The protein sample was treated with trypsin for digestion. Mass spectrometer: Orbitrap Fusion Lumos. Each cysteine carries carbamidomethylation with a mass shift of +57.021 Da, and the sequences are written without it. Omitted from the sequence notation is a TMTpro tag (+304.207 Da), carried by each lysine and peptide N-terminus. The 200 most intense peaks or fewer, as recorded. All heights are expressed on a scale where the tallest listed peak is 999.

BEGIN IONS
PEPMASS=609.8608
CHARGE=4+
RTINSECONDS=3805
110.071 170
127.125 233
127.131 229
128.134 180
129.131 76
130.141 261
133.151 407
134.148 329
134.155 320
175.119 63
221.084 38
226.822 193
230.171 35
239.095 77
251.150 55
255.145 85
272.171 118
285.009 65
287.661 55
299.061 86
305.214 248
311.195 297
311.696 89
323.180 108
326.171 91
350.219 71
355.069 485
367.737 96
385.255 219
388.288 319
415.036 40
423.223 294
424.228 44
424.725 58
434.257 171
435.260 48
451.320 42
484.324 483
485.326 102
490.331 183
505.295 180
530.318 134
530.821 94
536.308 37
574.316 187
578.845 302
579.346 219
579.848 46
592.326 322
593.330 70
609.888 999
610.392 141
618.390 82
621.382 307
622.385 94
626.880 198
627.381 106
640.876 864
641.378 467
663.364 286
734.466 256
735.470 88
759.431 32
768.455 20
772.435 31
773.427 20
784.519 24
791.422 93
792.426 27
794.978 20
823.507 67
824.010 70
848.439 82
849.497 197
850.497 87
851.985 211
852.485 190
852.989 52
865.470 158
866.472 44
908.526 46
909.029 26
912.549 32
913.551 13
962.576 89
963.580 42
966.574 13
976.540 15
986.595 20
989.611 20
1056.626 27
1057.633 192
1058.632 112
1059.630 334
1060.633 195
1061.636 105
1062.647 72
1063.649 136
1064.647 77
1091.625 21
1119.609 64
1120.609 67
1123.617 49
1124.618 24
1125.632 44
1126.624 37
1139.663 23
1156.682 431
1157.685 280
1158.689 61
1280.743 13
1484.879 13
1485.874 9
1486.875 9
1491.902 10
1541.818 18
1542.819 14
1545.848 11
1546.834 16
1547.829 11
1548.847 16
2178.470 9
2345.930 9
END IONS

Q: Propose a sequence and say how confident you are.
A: EASAQGKPPLDIHVLPR
Match confidence: 0.99

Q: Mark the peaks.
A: 110.071 is H immonium; 127.125 is reporter ion; 127.131 is reporter ion; 128.134 is reporter ion; 129.131 is reporter ion; 130.141 is reporter ion; 133.151 is reporter ion; 134.148 is reporter ion; 134.155 is reporter ion; 175.119 is y1; 251.150 is internal IH; 255.145 is y2-NH3; 272.171 is y2; 305.214 is cleaved tag; 311.195 is y5^2; 311.696 is y5^2 M+1; 326.171 is internal PLD; 350.219 is internal IHV; 367.737 is y6^2; 385.255 is y3; 423.223 is internal PPLD; 424.228 is internal PPLD M+1; 434.257 is b1; 435.260 is b1 M+1; 484.324 is y4; 485.326 is y4 M+1; 490.331 is internal GK; 505.295 is b2; 530.318 is y9^2; 530.821 is y9^2 M+1; 536.308 is internal PPLDI; 574.316 is b3-H2O; 578.845 is y10^2; 579.346 is y10^2 M+1; 579.848 is y10^2 M+2; 592.326 is b3; 593.330 is b3 M+1; 618.390 is internal QGK; 621.382 is y5; 622.385 is y5 M+1; 640.876 is b7^2; 641.378 is b7^2 M+1; 663.364 is b4; 734.466 is y6; 735.470 is y6 M+1; 791.422 is b5; 792.426 is b5 M+1; 823.507 is y12^2; 824.010 is y12^2 M+1; 848.439 is b6; 849.497 is y7; 850.497 is y7 M+1; 851.985 is b11^2; 852.485 is b11^2 M+1; 852.989 is b11^2 M+2; 908.526 is b12^2; 909.029 is b12^2 M+1; 962.576 is y8; 963.580 is y8 M+1; 966.574 is y15^2; 1059.630 is y9; 1060.633 is y9 M+1; 1061.636 is y9 M+2; 1062.647 is y9 M+3; 1139.663 is y10-NH3; 1156.682 is y10; 1157.685 is y10 M+1; 1158.689 is y10 M+2; 1280.743 is b7

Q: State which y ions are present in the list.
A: y1, y2, y3, y4, y5, y6, y7, y8, y9, y10, y12 and y15.

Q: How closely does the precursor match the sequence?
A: We calculate m/z 609.8609, so the error is -0.2 ppm.

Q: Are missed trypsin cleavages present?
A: Missed cleavages: none.

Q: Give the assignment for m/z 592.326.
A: m/z 592.326 is assigned as b3, that is, the first 3 residues (EAS), charge 1+.